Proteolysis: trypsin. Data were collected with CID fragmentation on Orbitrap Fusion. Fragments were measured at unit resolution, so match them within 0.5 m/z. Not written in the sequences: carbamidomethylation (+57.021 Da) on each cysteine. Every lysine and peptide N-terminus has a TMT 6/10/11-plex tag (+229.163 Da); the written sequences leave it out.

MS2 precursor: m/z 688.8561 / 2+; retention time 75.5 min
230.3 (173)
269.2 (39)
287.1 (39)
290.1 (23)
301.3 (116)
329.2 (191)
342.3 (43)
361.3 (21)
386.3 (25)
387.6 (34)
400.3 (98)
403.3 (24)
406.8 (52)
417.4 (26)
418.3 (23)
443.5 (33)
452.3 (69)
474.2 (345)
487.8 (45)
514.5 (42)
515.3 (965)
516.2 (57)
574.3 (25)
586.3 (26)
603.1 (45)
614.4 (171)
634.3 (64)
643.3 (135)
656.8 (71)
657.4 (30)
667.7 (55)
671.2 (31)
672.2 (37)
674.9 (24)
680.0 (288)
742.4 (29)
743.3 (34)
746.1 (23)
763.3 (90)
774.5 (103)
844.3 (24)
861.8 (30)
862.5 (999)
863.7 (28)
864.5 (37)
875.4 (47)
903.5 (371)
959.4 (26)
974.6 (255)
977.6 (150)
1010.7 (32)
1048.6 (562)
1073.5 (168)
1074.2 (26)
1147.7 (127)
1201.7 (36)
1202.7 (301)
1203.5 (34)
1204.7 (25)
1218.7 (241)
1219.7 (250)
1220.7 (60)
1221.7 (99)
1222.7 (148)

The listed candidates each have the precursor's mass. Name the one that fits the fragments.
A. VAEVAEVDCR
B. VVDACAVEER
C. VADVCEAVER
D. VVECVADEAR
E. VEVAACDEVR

C = VADVCEAVER.

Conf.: 99%
Fragment assignments: y2-NH3+ at 287.1 | a1+ at 301.3 | b1+ at 329.2 | y3-NH3+ at 386.3 | b2+ at 400.3 | y3+ at 403.3 | y4+ at 474.2 | b3+ at 515.3 | b3+ isotope at 516.2 | b4+ at 614.4 | parent-H2O++ at 680.0 | y6+ at 763.3 | b5+ at 774.5 | y7-H2O+ at 844.3 | y7+ at 862.5 | b6+ at 903.5 | y8-H2O+ at 959.4 | b7+ at 974.6 | y8+ at 977.6 | y9+ at 1048.6 | b8+ at 1073.5 | b9+ at 1202.7